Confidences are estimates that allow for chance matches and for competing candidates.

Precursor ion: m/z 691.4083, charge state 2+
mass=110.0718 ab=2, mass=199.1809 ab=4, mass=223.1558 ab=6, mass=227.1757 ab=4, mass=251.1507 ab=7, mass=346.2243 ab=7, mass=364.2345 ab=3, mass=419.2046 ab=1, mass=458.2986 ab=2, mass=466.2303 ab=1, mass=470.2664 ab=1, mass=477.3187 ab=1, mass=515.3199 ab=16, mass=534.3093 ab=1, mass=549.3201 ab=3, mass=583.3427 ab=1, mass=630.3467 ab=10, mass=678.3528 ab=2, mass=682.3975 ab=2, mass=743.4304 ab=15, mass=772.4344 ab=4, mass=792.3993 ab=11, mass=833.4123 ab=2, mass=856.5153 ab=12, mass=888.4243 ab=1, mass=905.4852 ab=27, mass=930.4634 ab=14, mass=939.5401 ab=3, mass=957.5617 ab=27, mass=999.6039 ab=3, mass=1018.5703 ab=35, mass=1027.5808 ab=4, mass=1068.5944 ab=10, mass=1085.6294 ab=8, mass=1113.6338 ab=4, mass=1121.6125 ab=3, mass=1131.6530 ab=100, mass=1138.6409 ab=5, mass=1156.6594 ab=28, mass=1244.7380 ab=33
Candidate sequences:
1. HLLIINEINFR | 0.90
Monoisotopic mass: 1380.7878 Da
Precursor mass error: +10.3 ppm
Bond coverage: 7 of 10
Protein match: Alpha-1,4 glucan phosphorylase (BN1205_094750, A0A125YFU7)
Taxon: Toxoplasma gondii
Order not shown by the fragments: I8-R11
Fragment matches: 1131.6530 y9 | 1018.5703 y8 | 1244.7380 y10 | 905.4852 y7 | 792.3993 y6 | 346.2243 b3-H2O | 251.1507 b2 | 223.1558 a2 | 1113.6338 y9-H2O | 549.3201 y4 | 364.2345 b3 | 110.0718 immonium H | 682.3975 precursor-H2O++ | 678.3528 y5 | 477.3187 b4 | 419.2046 y3-NH3
Likely also present: LLAQTLLDGPTLK (2+), giving 227.1757 b2 | 458.2986 y4 | 515.3199 y5 | 630.3467 y6 | 743.4304 y7 | 856.5153 y8 | 957.5617 y9 | 1156.6594 y11

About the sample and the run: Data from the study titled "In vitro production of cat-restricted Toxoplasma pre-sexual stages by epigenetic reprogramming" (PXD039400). Organisms in this study: Homo sapiens and Toxoplasma gondii RH. The sample: strain: RH AP2XII-1 mAID / AP2XI-2 mAID; material: infected human foreskin fibroblast cells; genotype: AP2XII-1 and AP2XI-2 conditional double knockdown (auxin-inducible degron); treatment: indole-3-acetic acid (AP2 depletion); time: 48 h; medium: DMEM with 10% fetal bovine serum. The proteins were cleaved with trypsin. Analysis was carried out on Q Exactive HF.